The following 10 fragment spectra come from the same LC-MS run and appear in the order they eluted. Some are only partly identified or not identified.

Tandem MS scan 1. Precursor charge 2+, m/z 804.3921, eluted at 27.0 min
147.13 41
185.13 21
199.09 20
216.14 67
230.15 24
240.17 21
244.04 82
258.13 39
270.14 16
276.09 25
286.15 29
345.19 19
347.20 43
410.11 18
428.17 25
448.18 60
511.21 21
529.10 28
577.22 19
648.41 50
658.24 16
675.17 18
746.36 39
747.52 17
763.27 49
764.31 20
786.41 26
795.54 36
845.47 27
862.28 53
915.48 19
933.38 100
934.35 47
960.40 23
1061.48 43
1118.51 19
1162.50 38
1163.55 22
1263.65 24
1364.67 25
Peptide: [Carbamidomethyl]-GETTTKAVDAETAEK (0.60); GE[Carbamidomethyl]TTTKAVDAETAEK (0.10)
The peaks do not settle the modification site.
Fragment annotation for the leading candidate: y9 = 933.38, b2 = 244.04, a2 = 216.14, y4 = 448.18, y8 = 862.28, y6 = 648.41, y7 = 763.27, y9 iso1 = 934.35, y3 = 347.20, y10 = 1061.48, y1 = 147.13, b7 = 746.36, y2-H2O = 258.13, y11 = 1162.50, precursor-H2O 2+ = 795.54, b5-H2O = 529.10, b8 = 845.47, y2 = 276.09, y13 = 1364.67, b4-H2O = 428.17, y12 = 1263.65, b9 = 960.40, y11 iso1 = 1163.55, y7 iso1 = 764.31, y5 = 577.22, b3 = 345.19, y9-H2O = 915.48, b6 = 675.17, b7 iso1 = 747.52, b6-NH3 = 658.24

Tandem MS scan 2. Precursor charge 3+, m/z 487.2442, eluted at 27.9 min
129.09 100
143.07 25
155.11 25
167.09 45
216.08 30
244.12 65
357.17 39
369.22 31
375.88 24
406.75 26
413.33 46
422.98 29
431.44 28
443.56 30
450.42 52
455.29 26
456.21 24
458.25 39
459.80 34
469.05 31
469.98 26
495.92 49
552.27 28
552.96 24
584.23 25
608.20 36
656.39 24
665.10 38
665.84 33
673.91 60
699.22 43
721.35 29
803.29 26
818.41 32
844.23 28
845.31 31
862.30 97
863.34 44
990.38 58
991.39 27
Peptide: INEIKYDENH[Carbamidomethyl]K (0.70)
Fragment annotation: y1-H2O = 129.09, y6 = 862.30, y10 2+ = 673.91, y7 = 990.38, y7 2+ = 495.92, y6 iso1 = 863.34, y5 = 699.22, b3 = 357.17, y8 2+ = 552.27, y6 2+ = 431.44, y6-H2O = 844.23, y7 iso1 = 991.39, y3 = 455.29, y4 = 584.23

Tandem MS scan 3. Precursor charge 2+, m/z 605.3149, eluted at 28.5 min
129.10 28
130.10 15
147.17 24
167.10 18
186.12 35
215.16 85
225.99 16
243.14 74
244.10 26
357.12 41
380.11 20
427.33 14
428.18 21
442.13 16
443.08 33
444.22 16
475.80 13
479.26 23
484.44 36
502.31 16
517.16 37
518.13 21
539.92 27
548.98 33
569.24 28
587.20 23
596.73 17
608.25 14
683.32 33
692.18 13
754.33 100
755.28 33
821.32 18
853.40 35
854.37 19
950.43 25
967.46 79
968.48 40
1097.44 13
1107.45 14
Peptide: LENVANH[Carbamidomethyl]VEK (0.40); LENVANHVE[Carbamidomethyl]K (0.30)
The peaks do not settle the modification site.
Fragment annotation for the leading candidate: y6 = 754.33, a2 = 215.16, y8 = 967.46, b2 = 243.14, b3 = 357.12, y8 iso1 = 968.48, y8 2+ = 484.44, y7 = 853.40, y5 = 683.32, y6 iso1 = 755.28, y9 2+ = 548.98, y4 = 569.24, y1-H2O = 129.10, y9-H2O 2+ = 539.92, y8-NH3 = 950.43, y1 = 147.17, a4 = 428.18, y7 iso1 = 854.37, y7 2+ = 427.33

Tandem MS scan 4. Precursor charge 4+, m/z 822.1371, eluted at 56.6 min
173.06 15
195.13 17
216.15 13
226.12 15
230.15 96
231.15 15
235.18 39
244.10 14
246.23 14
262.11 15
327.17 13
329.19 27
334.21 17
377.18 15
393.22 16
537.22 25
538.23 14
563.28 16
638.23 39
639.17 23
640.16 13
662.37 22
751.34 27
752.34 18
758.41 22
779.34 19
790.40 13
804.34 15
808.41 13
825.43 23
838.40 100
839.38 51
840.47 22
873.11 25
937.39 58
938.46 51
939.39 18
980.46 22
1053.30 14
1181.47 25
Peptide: TQVPHVYTM[Oxidation]SPTKEEMTQNEVSITC[Carbamidomethyl]MVK picked at isotope +1 (0.55); TQVPHVYTM[Oxidation]SPTKEEMTQN[Deamidated]EVSITC[Carbamidomethyl]MVK (0.20); TQVPHVYTMSPTKEEM[Oxidation]TQN[Deamidated]EVSITC[Carbamidomethyl]MVK (0.05)
Fragment annotation for the leading candidate: y7 = 838.40, b2 = 230.15, y8 = 937.39, y7 iso1 = 839.38, y5 = 638.23, y6 = 751.34, b3 = 329.19, b15 2+ = 873.11, y4 = 537.22, b7 = 825.43, b6 = 662.37, b5 = 563.28, y3 = 377.18, y2 = 246.23, b18 2+ = 1053.30, b14 2+ or b7-NH3 = 808.41

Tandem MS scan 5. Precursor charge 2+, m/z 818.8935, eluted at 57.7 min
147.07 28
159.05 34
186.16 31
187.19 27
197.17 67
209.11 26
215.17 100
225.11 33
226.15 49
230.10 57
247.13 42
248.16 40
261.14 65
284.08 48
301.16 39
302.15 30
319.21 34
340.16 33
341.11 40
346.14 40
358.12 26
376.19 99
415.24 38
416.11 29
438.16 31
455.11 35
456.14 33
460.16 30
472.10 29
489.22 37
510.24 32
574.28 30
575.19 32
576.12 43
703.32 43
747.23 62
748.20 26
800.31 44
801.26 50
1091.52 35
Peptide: EIDTSNNFNLIN[Deamidated]NK (0.80); EIDTSNNFNLINN[Deamidated]K (0.10)
The peaks do not settle the modification site.
Source protein: guanylate cyclase (PBANKA_0910300, A0A509ALT1) | Position in protein: 3787-3800
Fragment annotation for the leading candidate: a2 = 215.17, y3 = 376.19, y2 = 261.14, y4 = 489.22, y9 = 1091.52, b3-H2O = 340.16, b2-H2O = 225.11, y4-NH3 = 472.10, y1 = 147.07, b3 = 358.12

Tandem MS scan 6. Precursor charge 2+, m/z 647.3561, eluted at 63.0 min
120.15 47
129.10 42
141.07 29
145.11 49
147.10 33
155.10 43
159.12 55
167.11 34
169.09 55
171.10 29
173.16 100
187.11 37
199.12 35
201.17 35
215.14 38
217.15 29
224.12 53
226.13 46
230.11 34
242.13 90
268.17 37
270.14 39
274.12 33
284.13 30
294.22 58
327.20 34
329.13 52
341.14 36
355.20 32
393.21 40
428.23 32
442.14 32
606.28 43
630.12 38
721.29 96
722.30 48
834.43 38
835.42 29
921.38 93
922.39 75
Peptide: ATSLSIN[Deamidated]NVVFK (0.90); ATSLSINN[Deamidated]VVFK (0.05)
The peaks do not settle the modification site.
Mass error: +0.0 ppm | Explained intensity: 48% | Cleavages seen: 8 of 11 | Source protein: guanylate cyclase (PBANKA_0910300, A0A509ALT1) | Position in protein: 287-298 | Stretches of unproven order: A1-T2, S3-L4, N8-V9
Fragment annotation for the leading candidate: b2 = 173.16, y6 = 721.29, y8 = 921.38, b3-H2O = 242.13, y2 = 294.22, a2 = 145.11, y6 iso1 = 722.30, imm(F) = 120.15, y5 = 606.28, b2-H2O = 155.10, y1-H2O = 129.10, y3 = 393.21, y7 = 834.43, y1 = 147.10, b5-H2O = 442.14, b4-H2O = 355.20

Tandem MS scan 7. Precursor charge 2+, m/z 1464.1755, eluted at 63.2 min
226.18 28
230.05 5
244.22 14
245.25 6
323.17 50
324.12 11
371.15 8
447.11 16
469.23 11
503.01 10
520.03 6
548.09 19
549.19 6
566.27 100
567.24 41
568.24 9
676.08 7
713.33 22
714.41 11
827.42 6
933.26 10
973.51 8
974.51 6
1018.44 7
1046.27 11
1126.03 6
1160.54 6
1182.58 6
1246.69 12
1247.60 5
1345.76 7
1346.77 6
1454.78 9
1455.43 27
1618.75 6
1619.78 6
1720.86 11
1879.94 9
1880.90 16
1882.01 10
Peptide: C[Carbamidomethyl]GGDC[Carbamidomethyl]KPC[Carbamidomethyl]IC[Carbamidomethyl]TGSEVSSVFIFPPKPK (0.90)
Mass error: -4.1 ppm | Explained intensity: 57% | Cleavages seen: 10 of 25 | Cleavage: one end was not made by the enzyme | Stretches of unproven order: C1-K6, P7-I9, C10-T11, G12-E14, S16-V18, F19-I20, P23-K24, P25-K26
Fragment annotation: y5 = 566.27, y5 iso1 = 567.24, y2-H2O = 226.18, precursor-H2O 2+ = 1455.43, y6 = 713.33, y2 = 244.22, y11 = 1246.69, y6 iso1 = 714.41, y4 = 469.23, y17 = 1879.94, y8 = 973.51, y12 = 1345.76, y12 iso1 = 1346.77, y15 iso1 = 1619.78, y8 iso1 = 974.51, y20 2+ = 1126.03, y15 = 1618.75, y11 iso1 = 1247.60

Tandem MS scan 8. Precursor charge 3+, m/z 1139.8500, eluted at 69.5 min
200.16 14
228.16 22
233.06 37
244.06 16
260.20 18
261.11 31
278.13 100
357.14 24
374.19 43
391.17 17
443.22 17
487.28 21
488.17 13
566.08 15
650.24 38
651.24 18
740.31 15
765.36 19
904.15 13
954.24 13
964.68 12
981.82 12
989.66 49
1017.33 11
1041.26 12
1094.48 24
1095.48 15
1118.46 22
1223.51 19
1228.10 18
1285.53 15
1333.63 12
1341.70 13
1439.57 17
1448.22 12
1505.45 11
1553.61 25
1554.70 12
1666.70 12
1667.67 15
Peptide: YNLNETINNMENHYINSEESNQDYINLK picked at isotope +1 (0.95)
Explained intensity: 70% | Cleavages seen: 15 of 27 | Source protein: guanylate cyclase (PBANKA_0910300, A0A509ALT1) | Position in protein: 3033-3060 | Stretches of unproven order: Y1-N2, N4-T6, N9-Y14, S17-E18, S20-Q22, L27-K28
Fragment annotation: b2 = 278.13, b16 2+ = 989.66, y3 = 374.19, y5 = 650.24, b2-NH3 = 261.11, y13 = 1553.61, y9 = 1094.48, y3-NH3 = 357.14, y4 = 487.28, y10 = 1223.51, y6 = 765.36, y2 = 260.20, y20 2+ = 1228.10, y5 iso1 = 651.24, y12 = 1439.57, b3 = 391.17, y4 2+ or b4-H2O 2+ = 244.06, y21 2+ = 1285.53, y14 iso1 = 1667.67, y9 iso1 = 1095.48, y22 2+ = 1341.70, y14 = 1666.70, y17 2+ or y26-H2O 3+ = 1041.26, y13 iso1 = 1554.70

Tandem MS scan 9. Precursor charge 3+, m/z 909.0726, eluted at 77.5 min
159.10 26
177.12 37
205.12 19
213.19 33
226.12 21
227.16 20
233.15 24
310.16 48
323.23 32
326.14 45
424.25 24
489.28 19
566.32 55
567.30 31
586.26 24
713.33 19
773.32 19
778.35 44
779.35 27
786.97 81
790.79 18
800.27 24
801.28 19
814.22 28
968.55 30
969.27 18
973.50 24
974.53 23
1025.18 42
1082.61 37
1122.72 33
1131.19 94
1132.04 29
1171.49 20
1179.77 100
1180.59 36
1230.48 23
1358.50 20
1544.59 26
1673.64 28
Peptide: GFYPPDIYVEWQMNGQPQENYK with a sodium ion in place of a proton (+21.982 Da) (unlocalised) (0.90)
Fragment annotation: y19 2+ = 1179.77, y18 2+ = 1131.19, y2 = 310.16, y16 2+ = 1025.18, a2 = 177.12, y17 2+ = 1082.61, y15 2+ = 968.55, y13 = 1673.64, b13 2+ = 814.22, imm(W) = 159.10, y12 = 1544.59, y3 = 424.25, y6 = 800.27, b4 2+ = 233.15, y10 = 1230.48, y11 = 1358.50, b2 = 205.12, y12 2+ or b7-NH3 = 773.32

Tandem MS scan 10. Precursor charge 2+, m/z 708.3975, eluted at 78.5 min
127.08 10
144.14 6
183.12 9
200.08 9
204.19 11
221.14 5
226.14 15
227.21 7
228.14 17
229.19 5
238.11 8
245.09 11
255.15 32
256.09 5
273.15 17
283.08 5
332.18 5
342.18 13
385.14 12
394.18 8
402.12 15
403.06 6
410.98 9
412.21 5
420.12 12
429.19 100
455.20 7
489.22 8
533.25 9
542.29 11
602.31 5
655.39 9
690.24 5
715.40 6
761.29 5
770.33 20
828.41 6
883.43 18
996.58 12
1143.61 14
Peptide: [Carbamidomethyl]-NTFLIDLLPQGK (0.70)
Fragment annotation: y4 = 429.19, b2-H2O = 255.15, y7 = 770.33, y8 = 883.43, b2 = 273.15, b3-H2O = 402.12, y10 = 1143.61, b3 = 420.12, y9 = 996.58, y5 = 542.29, a2 = 245.09, y2 = 204.19, b4 = 533.25, y6 = 655.39, a1 = 144.14, y3 = 332.18, b6 = 761.29

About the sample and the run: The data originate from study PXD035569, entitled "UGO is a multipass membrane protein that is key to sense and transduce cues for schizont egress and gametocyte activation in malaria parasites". Organism(s): Plasmodium berghei ANKA. Sample conditions: strain: ANKA; material: purified gametocytes; extract: co-immunoprecipitation, on-bead trypsin digest. Peptides were generated by digestion with trypsin. The instrument in this experiment was Orbitrap Fusion Lumos. Fragment m/z values are accurate only to about 0.5.